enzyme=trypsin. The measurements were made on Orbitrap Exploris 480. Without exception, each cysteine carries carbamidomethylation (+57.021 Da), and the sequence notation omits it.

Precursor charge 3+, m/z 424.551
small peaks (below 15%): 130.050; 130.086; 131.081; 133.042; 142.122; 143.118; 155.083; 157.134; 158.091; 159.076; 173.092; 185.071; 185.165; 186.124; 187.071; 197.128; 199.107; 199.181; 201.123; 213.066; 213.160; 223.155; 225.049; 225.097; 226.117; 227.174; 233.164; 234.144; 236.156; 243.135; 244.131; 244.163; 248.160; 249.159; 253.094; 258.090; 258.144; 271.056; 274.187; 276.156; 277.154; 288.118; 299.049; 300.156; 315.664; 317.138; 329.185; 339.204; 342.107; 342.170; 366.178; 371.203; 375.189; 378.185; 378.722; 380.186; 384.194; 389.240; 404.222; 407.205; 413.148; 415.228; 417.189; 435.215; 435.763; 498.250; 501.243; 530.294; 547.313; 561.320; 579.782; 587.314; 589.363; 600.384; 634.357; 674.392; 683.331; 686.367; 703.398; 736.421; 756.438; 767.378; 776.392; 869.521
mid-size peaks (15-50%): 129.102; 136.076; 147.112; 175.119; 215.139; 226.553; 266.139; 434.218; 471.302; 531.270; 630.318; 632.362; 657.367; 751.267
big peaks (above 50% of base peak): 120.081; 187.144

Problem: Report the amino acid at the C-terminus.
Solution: Arginine, written R.

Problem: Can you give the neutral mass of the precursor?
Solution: By the relation M = (m/z − 1.00728) × 3, M is 1270.631 Da.

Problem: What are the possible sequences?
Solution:
- LYLDHPEASAR, secure

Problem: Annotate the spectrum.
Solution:
immonium Y	136.076
y(1)-NH3	158.091
y(1)	175.119
a(2)	249.159
b(2)	277.154
y(6)^2+	315.664
y(7)-H2O^2+	375.189
y(7)^2+	384.194
y(4)	404.222
y(9)^2+	498.250
y(10)^2+	579.782
y(6)	630.318
y(7)	767.378
Probably mixed in: TGEILVGEPAKR (3+), giving b(2) 159.076, b(3) 288.118, y(4) 471.302, y(6) 657.367, y(7) 756.438, y(8) 869.521